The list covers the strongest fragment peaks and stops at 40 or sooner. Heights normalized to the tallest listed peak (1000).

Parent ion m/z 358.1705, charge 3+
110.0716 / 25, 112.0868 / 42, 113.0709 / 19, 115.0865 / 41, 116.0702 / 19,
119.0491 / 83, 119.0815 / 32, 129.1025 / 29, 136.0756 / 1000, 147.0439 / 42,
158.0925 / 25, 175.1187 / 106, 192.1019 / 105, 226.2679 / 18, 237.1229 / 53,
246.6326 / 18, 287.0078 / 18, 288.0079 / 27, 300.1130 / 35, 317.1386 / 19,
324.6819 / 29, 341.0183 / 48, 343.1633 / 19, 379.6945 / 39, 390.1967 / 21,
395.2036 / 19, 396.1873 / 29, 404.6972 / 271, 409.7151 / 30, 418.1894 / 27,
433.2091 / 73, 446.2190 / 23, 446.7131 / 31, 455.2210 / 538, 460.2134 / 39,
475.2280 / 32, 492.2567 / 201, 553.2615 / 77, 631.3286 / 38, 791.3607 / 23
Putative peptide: YTC(cam)RPGYR [99%]
Bond coverage: 6 of 7; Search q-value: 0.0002; Precursor neutral mass: 1071.490 Da; Order taken from the database: G6-Y7
Peaks accounted for:
175.1187: y1
395.2036: y3
492.2567: y4
246.6326: y4^2+
324.6819: y5^2+
404.6972: y6^2+
455.2210: y7^2+
158.0925: y1-NH3
475.2280: y4-NH3
631.3286: y5-NH3
791.3607: y6-NH3
396.1873: y6-NH3^2+
446.2190: y7-H2O^2+
237.1229: a2
317.1386: internal C(cam)R
418.1894: internal TC(cam)R
112.0868: immonium R-NH3
136.0756: immonium Y

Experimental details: Digestion of the proteins employed trypsin. Acquired on Orbitrap Exploris 480.